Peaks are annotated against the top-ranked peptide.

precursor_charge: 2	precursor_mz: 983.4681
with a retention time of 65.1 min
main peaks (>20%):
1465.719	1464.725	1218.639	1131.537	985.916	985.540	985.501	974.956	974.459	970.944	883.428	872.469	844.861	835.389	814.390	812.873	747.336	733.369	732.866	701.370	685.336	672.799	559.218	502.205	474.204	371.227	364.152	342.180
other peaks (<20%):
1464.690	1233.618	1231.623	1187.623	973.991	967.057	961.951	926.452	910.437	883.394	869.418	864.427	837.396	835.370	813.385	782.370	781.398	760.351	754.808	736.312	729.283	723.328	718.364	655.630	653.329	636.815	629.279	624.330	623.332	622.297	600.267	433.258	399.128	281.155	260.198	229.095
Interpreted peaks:
y2 +IK	260.198
y5 +FSE	623.332
y7 +ME	883.428
y9 +FT	1131.537
y12 +PHV	1464.725
y12++	732.866
y13++ +C(cam)	812.873
y14++ +I	869.418
y15++ +N	926.452
b2 +NN	229.095
b3 +I	342.180
b4 +C(cam)	502.205
b6 +PH	736.312
b7 +V	835.389
y3-H2O	371.227
b14-H2O++	844.861
p-H2O++	974.459
p-NH3++	974.956
int(EFS)	364.152
y12++ isotope	733.369
Call: NNIC(cam)PHVFTMEFSEIK [0.99]
Modified residues: carbamidomethylation on C4
Chemical formula: C87H132N22O26S2
Precursor error: +4.7 ppm
Intensity explained: 40%
Stretches of unproven order: P5-H6, F8-T9, M10-E11, F12-E14, I15-K16

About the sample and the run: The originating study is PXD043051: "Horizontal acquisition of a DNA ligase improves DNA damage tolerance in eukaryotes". The sample material stems from Adineta vaga. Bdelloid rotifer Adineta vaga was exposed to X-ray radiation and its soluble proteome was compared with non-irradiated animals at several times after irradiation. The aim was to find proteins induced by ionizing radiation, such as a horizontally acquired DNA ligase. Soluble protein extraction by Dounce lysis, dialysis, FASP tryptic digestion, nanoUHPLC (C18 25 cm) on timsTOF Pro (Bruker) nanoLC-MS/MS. Conditions of this sample: material: whole animal soluble protein extract. Cleaved with trypsin. These spectra were measured on timsTOF Pro.